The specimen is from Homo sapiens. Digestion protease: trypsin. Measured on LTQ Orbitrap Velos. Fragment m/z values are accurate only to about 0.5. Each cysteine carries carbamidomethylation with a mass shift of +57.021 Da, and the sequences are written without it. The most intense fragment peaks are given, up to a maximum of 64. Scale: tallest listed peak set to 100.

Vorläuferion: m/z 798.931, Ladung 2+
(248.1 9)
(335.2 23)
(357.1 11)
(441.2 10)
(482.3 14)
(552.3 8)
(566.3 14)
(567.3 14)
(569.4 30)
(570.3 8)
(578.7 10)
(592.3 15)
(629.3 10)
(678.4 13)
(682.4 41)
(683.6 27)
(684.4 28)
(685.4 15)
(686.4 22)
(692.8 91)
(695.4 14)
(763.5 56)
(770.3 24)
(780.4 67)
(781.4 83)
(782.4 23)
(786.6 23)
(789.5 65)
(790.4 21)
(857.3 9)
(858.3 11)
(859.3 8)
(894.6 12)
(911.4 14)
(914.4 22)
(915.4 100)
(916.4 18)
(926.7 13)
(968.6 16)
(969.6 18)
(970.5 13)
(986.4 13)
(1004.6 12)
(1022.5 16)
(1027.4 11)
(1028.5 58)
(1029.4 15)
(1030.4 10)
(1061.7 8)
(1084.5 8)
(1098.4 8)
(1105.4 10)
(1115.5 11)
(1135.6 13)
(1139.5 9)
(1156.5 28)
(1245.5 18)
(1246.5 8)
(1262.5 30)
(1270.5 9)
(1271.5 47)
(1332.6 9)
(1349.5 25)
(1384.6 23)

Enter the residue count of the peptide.
The peptide has 14 residues.

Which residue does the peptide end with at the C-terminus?
That is lysine (K).

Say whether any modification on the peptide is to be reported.
Yes, a SILAC label on K14.

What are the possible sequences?
LVIDQIDNGFFSPK(+4)
Certainty: secure, 99%

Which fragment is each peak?
y2 at 248.1; y3 at 335.2; b4 at 441.2; y4 at 482.3; b5-NH3 at 552.3; b5 at 569.4; b5 isotope at 570.3; y5 at 629.3; b6 at 682.4; y6 at 686.4; y12^2 at 692.8; precursor-H2O^2 at 789.5; b8 at 911.4; y8 at 915.4; y8 isotope at 916.4; y9 at 1028.5; y9 isotope at 1029.4; b10-NH3 at 1098.4; b10 at 1115.5; y10-NH3 at 1139.5; y10 at 1156.5; b11-NH3 at 1245.5; b11-NH3 isotope at 1246.5; b11 at 1262.5; y11 at 1271.5; b12-NH3 at 1332.6; b12 at 1349.5; y12 at 1384.6

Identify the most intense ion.
The ion at m/z 915.4 is y8, corresponding to the last 8 residues (DNGFFSPK), charge 1+.